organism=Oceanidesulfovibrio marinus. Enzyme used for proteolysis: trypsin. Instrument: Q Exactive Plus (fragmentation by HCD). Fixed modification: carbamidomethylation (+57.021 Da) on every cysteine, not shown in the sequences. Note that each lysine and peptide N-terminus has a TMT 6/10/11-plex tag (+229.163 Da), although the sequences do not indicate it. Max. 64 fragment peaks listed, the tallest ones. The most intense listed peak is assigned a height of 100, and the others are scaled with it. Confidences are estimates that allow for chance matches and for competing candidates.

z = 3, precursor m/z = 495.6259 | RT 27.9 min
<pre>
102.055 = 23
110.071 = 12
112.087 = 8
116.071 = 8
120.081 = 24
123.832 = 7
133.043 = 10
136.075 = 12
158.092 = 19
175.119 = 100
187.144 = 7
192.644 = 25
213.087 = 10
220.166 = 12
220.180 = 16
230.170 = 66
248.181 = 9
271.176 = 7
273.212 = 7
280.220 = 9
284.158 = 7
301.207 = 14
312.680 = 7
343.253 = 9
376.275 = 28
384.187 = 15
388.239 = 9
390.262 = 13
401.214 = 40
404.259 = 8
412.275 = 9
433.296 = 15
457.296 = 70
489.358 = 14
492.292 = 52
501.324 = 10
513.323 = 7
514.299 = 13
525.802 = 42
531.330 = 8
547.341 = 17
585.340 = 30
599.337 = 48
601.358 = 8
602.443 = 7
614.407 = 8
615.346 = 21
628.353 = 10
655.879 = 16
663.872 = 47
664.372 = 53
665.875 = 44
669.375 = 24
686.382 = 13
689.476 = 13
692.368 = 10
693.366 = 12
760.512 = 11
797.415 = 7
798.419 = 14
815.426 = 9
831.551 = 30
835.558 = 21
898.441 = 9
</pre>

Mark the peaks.
mz,ion
175.119,y1
492.292,y4
898.441,y8
404.259,b3(2+)
525.802,b6(2+)
599.337,b7(2+)
655.879,b8(2+)
158.092,y1-NH3
271.176,y2-NH3
112.087,Imm-R-NH3
120.081,Imm-F
136.075,Imm-Y
230.170,whole tag

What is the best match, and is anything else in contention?
KGYADGFLR - confident, 99%

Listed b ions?
b3, b6, b7 and b8.

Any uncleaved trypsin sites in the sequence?
Missed cleavages: 1; C-terminal to K1.

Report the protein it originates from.
Fumarate hydratase (DQK91_19500, A0A6M4XCU9), residues 98 to 106; it is shared, with other genes numbering 1.